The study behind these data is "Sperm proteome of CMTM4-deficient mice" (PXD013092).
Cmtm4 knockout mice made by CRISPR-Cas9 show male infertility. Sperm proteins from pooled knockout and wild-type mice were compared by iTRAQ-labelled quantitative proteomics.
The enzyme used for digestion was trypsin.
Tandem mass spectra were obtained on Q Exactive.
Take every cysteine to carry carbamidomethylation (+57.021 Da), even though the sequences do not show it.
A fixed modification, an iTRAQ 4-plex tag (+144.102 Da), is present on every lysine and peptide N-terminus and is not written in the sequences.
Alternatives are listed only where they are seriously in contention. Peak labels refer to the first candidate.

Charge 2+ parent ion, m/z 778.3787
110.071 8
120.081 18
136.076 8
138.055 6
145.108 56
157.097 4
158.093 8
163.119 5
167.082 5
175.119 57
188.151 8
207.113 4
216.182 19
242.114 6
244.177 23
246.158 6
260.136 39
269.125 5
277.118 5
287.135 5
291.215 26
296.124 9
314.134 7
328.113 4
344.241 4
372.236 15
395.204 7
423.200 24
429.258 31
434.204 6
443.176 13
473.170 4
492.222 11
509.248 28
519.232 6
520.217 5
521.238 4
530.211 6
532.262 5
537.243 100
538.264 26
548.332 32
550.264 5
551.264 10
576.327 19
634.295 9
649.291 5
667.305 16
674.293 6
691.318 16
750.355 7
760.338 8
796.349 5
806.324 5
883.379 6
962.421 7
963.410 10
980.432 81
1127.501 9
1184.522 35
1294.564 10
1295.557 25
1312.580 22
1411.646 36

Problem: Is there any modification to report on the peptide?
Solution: Negative.

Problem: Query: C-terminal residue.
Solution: Arginine, i.e. R.

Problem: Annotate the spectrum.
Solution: 175.119 [y1] | 538.264 [y4] | 667.305 [y5] | 796.349 [y6] | 883.379 [y7] | 980.432 [y8] | 1127.501 [y9] | 1184.522 [y10] | 1312.580 [y11] | 244.177 [b1] | 372.236 [b2] | 429.258 [b3] | 576.327 [b4] | 158.093 [y1-NH3] | 287.135 [y2-NH3] | 434.204 [y3-NH3] | 521.238 [y4-NH3] | 649.291 [y5-H2O] | 962.421 [y8-H2O] | 963.410 [y8-NH3] | 1294.564 [y11-H2O] | 1295.557 [y11-NH3] | 216.182 [a1] | 344.241 [a2] | 548.332 [a4] | 277.118 [internal FE] | 296.124 [internal PSE-H2O] | 314.134 [internal PSE] | 443.176 [internal PSEE] | 530.211 [internal PSEES] | 120.081 [imm(F)] | 145.108 [whole tag]

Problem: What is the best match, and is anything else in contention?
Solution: VQGFPSEESFER
Assignment confidence: confident, 99%
Lower-ranked matches: none

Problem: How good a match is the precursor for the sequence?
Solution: The calculated m/z is 778.3791, so the error is -0.5 ppm.

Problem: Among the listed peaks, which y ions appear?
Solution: y1, y4, y5, y6, y7, y8, y9, y10 and y11.

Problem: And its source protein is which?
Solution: ATP-binding cassette transporter sub-family A member 14 (Abca14, Q6XBG3), residues 104 to 115.

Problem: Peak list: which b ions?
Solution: b1, b2, b3 and b4.